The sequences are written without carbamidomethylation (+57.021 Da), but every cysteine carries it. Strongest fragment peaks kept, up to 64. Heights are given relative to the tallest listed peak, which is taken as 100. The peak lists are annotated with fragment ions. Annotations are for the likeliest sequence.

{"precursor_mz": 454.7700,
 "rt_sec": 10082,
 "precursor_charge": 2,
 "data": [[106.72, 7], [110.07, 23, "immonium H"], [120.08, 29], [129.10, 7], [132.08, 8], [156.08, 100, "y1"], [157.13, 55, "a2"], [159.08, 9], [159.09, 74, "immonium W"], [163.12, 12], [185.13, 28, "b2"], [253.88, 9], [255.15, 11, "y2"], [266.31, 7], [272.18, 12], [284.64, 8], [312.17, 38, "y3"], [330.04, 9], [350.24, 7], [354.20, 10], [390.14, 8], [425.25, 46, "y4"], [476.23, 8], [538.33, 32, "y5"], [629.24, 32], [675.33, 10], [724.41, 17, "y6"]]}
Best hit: IAWILGVH
Probability correct: 0.99
Monoisotopic mass: 907.5280 Da
Share of listed intensity explained: 69%
Backbone bonds with an ion: 6 of 7
Protein match: E3 ubiquitin-protein ligase TRIM22 (TRIM22, Q8IYM9)
Location: 365-372
Neutral mass: 907.525 Da

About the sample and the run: Sample: Homo sapiens. Sample details: material: formalin-fixed paraffin-embedded tumor tissue; clinical group: diffuse large B-cell lymphoma; mixed: patient tumor and super-SILAC cell line standard; extract: tryptic peptides, strong anion exchange fractionation. The fragments were produced by HCD.